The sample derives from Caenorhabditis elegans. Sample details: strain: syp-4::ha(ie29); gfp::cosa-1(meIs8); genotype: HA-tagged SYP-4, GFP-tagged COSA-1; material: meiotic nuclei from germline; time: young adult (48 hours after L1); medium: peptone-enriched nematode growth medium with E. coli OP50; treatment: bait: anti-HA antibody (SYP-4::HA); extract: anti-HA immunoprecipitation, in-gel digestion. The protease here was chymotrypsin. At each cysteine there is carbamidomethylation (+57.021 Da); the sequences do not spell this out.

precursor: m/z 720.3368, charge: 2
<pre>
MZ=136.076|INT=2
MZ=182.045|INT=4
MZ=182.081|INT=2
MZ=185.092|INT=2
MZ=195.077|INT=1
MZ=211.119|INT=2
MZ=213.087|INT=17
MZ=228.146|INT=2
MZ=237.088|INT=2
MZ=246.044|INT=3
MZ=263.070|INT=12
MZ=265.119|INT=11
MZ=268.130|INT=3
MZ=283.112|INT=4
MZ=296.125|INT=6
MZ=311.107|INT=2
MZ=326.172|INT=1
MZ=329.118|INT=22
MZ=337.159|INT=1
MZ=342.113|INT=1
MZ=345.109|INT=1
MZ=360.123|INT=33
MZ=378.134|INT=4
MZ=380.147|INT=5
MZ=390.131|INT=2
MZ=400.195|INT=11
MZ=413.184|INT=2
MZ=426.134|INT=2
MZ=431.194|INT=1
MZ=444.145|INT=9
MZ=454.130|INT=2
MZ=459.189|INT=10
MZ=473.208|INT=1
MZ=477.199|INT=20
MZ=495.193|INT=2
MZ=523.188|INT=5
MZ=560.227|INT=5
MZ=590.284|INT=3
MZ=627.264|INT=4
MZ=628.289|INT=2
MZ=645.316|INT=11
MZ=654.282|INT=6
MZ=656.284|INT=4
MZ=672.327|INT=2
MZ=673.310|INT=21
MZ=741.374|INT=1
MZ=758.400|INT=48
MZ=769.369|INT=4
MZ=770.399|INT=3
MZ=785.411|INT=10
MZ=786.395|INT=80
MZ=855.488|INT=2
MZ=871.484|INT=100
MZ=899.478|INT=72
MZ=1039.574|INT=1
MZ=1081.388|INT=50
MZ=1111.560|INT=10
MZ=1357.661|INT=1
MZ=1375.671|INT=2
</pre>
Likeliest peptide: ARGDCLIIPDM(ox)Y, 99%
PTMs: oxidation on M11 | Formula: C61H98N16O20S2 | Calculated monoisotopic mass: 1438.6585 Da | Explained intensity: 76% | Species: Caenorhabditis elegans | Precursor neutral mass: 1438.659 Da | Order not fixed by the main ion series: A1-R2, G3-D4
Ions assigned:
- 182.081: y1
- 329.118: y2
- 444.145: y3
- 654.282: y5
- 228.146: b2
- 400.195: b4
- 560.227: b5
- 673.310: b6
- 337.159: b6++
- 786.395: b7
- 899.478: b8
- 1111.560: b10
- 265.119: y2-CH4SO
- 311.107: y2-H2O
- 380.147: y3-CH4SO
- 426.134: y3-H2O
- 477.199: y4-CH4SO
- 523.188: y4-H2O
- 590.284: y5-CH4SO
- 211.119: b2-NH3
- 656.284: b6-NH3
- 769.369: b7-NH3
- 645.316: a6
- 758.400: a7
- 871.484: a8
- 326.172: IPD internal
- 360.123: PDM(ox) internal
- 473.208: IPDM(ox) internal
- 136.076: imm. Y